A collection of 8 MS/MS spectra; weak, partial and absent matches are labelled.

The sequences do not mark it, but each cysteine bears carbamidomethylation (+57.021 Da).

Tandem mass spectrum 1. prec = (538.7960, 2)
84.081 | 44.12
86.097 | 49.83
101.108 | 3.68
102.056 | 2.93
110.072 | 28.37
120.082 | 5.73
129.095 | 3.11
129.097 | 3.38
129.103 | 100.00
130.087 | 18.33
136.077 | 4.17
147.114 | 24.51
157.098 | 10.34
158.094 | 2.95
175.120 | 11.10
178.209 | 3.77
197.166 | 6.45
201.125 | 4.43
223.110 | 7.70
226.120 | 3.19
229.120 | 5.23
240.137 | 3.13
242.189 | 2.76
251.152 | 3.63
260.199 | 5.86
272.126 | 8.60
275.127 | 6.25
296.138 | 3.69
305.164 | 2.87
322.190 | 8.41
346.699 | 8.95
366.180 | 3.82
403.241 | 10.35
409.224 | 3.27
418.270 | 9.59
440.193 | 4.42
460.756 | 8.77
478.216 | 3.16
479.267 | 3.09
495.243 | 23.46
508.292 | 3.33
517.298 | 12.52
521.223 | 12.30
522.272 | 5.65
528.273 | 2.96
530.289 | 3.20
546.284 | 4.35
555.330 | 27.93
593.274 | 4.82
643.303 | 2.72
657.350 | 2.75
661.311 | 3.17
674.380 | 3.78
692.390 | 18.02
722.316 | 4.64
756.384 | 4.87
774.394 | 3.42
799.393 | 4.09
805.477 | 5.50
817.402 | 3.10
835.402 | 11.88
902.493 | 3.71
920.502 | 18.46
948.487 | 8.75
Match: (+42.01)-IDIHHGTLK selected as M+1
How sure: fairly confident
Could also be: n/a
Chemical formula: C48H78N14O14; Theoretical neutral mass: 1074.5822 Da; Backbone bonds with an ion: 7 of 8; Order not shown by the fragments: G6-T7
Ion assignments: 147.114 y1, 260.199 y2, 418.270 y4, 555.330 y5, 692.390 y6, 346.699 y6++, 805.477 y7, 403.241 y7++, 920.502 y8, 460.756 y8++, 129.103 y1-H2O, 130.087 y1-NH3, 242.189 y2-H2O, 201.125 y4-NH3++, 674.380 y6-H2O, 902.493 y8-H2O, 296.138 internal HGT, 366.180 internal DIH, 409.224 internal HGTL, 84.081 Imm-K-NH3, 86.097 Imm-L/I, 101.108 Imm-K, 110.072 Imm-H

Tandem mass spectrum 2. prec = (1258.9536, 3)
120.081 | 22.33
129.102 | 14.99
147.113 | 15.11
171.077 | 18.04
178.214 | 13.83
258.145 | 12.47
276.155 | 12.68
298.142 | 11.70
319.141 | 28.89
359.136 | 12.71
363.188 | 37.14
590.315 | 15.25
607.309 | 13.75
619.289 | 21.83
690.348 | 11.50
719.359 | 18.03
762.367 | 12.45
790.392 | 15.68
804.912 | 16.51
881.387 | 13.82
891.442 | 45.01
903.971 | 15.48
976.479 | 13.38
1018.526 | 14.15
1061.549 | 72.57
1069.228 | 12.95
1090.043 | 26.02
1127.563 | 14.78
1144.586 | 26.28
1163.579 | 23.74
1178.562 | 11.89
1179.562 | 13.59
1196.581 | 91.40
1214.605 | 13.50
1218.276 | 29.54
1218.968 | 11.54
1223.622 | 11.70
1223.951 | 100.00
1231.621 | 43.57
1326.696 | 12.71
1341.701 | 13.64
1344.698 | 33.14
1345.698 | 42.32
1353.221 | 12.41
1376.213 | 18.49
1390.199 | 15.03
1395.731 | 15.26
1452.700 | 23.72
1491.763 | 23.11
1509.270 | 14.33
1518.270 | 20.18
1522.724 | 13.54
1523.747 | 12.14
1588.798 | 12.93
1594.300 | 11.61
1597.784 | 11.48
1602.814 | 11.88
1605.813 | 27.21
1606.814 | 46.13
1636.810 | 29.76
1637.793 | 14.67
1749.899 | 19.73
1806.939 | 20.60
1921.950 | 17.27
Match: unidentified

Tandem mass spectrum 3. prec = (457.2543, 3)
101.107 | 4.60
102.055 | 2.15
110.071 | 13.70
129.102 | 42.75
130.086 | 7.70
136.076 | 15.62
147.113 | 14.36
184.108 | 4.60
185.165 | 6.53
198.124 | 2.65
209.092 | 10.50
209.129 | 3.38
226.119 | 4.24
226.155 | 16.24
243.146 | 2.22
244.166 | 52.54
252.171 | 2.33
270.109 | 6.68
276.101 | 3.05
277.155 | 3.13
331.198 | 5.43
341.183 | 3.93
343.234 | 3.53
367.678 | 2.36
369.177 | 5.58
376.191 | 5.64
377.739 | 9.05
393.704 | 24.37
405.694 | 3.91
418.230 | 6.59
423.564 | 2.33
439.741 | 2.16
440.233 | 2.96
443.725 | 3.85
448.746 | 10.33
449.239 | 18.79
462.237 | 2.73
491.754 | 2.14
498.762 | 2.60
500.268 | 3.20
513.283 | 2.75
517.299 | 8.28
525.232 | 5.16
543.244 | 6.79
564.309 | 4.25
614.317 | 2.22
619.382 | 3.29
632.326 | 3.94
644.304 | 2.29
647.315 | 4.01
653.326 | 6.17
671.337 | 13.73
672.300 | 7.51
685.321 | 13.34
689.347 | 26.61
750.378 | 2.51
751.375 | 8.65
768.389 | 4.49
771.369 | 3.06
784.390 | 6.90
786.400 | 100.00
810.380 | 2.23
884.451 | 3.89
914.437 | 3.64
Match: unidentified

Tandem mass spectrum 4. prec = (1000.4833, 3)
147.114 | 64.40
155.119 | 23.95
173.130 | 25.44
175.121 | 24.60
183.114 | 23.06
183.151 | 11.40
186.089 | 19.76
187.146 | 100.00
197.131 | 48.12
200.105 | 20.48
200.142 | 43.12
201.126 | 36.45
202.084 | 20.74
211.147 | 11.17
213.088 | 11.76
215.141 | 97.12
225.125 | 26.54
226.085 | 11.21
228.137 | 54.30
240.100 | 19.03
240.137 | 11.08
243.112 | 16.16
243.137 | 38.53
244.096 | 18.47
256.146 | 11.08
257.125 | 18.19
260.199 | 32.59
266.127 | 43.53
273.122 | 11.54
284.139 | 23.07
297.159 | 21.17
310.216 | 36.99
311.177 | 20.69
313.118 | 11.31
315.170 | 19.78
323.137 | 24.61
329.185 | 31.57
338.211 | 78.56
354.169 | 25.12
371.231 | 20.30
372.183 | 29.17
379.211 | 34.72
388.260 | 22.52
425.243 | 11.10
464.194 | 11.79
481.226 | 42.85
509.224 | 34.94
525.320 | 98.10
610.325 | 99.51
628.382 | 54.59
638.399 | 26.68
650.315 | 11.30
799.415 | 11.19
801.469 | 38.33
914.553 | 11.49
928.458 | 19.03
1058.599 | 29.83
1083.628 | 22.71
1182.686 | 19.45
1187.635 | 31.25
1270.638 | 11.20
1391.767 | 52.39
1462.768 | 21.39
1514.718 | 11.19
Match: unassigned

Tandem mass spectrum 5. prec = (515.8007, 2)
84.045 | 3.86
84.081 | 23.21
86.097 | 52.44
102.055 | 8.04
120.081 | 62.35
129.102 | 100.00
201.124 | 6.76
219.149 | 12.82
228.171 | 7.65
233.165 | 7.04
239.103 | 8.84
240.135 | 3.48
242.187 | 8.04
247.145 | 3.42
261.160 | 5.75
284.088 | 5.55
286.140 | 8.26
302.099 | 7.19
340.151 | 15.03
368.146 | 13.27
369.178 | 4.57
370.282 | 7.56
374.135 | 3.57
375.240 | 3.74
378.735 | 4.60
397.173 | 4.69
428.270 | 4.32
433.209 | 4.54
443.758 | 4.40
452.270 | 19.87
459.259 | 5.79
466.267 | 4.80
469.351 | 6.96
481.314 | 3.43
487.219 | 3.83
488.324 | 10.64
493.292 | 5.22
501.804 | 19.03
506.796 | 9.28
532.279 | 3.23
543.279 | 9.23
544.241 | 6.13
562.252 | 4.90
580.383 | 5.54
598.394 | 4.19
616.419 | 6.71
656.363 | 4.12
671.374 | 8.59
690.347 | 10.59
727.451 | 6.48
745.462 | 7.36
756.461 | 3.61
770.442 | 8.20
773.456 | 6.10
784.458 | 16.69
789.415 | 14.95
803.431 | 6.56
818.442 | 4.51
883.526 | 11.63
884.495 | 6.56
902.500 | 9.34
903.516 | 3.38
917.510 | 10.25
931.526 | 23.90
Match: KIN(+0.98)LSNNVK
How sure: tentative
Could also be: KINLSN(+0.98)NVK, tentative
Too few site-determining ions to place the modification firmly.
Ion assignments under the best match: 789.415 y7, 902.500 y8, 242.187 b2, 671.374 b6, 884.495 b8, 129.102 y1-H2O, 228.171 y2-H2O, 543.279 y5-H2O, 656.363 y6-H2O, 506.796 precursor-H2O++, 84.081 Imm-K-NH3, 86.097 Imm-L/I, 903.516 y8 iso1

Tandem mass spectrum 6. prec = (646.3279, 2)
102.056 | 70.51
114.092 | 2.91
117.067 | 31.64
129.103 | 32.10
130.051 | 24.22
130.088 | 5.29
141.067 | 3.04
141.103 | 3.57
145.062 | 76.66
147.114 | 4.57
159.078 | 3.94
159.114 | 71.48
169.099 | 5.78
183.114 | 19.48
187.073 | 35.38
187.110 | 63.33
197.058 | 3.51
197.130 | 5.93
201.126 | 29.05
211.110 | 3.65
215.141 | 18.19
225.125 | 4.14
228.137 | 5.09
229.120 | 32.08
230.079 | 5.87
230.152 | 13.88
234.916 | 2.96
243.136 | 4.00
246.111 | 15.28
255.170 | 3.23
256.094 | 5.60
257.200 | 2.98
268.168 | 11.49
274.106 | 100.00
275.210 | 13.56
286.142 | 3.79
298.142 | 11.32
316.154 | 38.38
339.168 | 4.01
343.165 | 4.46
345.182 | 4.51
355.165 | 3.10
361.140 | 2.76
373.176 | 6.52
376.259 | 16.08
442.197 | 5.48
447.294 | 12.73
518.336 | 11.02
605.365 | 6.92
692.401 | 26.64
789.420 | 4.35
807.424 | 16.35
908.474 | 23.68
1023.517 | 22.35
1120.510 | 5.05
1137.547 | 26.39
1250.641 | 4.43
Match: unknown

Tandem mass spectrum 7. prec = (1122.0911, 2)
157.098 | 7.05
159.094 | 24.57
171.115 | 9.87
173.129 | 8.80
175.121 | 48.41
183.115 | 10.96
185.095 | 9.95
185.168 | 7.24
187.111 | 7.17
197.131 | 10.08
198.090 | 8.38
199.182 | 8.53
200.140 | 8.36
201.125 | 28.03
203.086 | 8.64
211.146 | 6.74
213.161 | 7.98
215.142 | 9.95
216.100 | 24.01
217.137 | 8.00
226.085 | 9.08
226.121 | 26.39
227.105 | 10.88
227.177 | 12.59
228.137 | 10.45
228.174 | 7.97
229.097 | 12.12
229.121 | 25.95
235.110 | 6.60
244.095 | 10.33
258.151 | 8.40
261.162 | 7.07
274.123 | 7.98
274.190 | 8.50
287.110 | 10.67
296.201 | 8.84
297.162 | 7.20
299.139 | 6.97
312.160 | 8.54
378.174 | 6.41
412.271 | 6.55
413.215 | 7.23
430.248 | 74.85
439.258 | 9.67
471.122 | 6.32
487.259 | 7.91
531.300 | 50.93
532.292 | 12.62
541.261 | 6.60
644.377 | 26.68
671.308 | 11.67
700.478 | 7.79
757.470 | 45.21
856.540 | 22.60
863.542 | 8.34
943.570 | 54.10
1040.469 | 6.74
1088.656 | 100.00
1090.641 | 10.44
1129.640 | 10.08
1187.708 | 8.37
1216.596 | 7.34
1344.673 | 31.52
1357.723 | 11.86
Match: not identified

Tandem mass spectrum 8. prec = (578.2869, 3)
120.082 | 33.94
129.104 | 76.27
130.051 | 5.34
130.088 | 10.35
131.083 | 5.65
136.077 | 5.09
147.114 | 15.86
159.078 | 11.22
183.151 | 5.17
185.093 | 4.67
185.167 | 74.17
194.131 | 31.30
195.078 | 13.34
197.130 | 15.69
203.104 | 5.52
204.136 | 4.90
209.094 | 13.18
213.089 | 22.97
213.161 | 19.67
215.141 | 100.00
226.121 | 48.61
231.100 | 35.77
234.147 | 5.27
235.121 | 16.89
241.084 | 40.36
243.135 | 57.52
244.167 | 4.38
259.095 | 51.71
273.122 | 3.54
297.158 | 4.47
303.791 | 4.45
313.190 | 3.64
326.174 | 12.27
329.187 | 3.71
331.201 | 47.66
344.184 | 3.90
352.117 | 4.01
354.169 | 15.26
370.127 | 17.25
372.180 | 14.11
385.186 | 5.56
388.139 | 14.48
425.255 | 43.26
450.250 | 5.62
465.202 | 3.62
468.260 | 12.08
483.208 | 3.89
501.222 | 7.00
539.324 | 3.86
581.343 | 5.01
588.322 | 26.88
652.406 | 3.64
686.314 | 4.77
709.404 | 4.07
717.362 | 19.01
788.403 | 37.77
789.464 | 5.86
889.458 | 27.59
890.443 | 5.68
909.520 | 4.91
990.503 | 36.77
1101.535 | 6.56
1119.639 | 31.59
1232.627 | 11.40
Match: no reliable match

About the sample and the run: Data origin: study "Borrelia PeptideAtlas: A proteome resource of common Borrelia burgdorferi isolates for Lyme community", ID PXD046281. Species of origin: Borreliella burgdorferi. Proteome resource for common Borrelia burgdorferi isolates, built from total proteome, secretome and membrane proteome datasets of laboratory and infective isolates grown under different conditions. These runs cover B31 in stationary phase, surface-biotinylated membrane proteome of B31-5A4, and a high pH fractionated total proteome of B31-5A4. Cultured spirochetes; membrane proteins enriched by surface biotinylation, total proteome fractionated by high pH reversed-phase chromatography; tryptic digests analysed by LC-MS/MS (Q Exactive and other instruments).